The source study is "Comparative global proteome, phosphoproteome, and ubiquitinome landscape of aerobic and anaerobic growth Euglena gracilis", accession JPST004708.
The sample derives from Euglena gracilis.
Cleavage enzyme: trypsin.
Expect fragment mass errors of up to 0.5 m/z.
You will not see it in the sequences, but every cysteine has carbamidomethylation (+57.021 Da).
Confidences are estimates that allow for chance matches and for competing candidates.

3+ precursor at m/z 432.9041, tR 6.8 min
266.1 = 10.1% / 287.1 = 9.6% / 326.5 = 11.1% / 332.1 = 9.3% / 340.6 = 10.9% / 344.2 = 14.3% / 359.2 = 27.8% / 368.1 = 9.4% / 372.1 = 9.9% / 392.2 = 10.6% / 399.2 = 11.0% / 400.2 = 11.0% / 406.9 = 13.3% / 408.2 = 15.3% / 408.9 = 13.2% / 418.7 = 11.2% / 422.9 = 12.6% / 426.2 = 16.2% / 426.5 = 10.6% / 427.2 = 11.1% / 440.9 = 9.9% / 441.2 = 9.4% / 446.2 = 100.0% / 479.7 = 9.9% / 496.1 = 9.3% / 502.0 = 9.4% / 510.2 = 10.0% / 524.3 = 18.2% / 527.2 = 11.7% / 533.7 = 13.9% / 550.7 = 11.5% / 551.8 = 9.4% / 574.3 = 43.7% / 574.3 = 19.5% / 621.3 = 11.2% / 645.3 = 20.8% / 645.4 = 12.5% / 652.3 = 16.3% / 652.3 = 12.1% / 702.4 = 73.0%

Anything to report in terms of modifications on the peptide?
Negative.

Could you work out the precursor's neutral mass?
Subtract 1.00728 from the m/z and multiply the result by 3: 1295.690 Da.

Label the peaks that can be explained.
m/z 359.2: y3
m/z 446.2: y4
m/z 574.3: y5
m/z 645.3: y6
m/z 702.4: y7
m/z 400.2: y8(2+)
m/z 344.2: b3
m/z 441.2: b4
m/z 652.3: b7
m/z 426.2: b9(2+)

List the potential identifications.
1. SKQPGPGAQSALR, 99%

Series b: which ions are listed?
b3, b4, b7 and b9.

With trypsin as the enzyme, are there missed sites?
1 missed: after K2.

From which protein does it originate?
40S small subunit ribosomal protein uS11 (A0A7L5NT04), residues 106 to 118.